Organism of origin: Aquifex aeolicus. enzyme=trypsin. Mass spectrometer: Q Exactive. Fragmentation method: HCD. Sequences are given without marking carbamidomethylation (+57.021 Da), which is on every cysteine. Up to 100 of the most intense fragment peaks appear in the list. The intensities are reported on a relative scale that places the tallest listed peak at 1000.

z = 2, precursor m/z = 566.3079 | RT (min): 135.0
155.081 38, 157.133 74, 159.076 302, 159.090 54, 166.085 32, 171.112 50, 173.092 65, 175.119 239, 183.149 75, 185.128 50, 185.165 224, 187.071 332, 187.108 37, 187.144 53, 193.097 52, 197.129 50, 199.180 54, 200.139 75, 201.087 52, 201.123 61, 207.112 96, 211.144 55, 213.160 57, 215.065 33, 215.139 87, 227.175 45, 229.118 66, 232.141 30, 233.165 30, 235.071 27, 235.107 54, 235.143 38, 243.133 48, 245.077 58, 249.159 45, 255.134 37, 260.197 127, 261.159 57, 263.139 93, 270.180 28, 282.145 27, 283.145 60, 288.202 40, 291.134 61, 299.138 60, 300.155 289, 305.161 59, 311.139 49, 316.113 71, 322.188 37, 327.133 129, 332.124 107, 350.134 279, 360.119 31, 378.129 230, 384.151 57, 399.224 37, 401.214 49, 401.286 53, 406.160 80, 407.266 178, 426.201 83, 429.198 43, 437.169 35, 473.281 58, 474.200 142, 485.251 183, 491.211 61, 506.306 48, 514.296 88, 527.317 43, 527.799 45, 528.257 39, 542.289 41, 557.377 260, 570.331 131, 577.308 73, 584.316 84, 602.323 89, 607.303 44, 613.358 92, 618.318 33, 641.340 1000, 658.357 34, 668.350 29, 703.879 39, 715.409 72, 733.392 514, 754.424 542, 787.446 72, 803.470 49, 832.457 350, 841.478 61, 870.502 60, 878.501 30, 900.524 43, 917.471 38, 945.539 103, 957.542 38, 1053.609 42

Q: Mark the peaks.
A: y2 +LK at 260.197 | y3 +F at 407.266 | y4 +Y at 570.331 | y5 +Y at 733.392 | y6 +V at 832.457 | y7 +L at 945.539 | y7++ at 473.281 | b2 +DA at 187.071 | b3 +L at 300.155 | b4 +V at 399.224 | b3-H2O at 282.145 | a2 at 159.076 | internal VYY at 426.201 | internal YYF at 474.200

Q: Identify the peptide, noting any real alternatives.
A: {"DALVYYFLK": "very high"}
Probable co-eluting peptide: KDAVLTLEILEQIGR/3 at m/z 566.67, with y1 at 175.119 | y2 at 232.141 | b5 at 527.317 | y5 at 602.323 | y6 at 715.409 | y8 at 957.542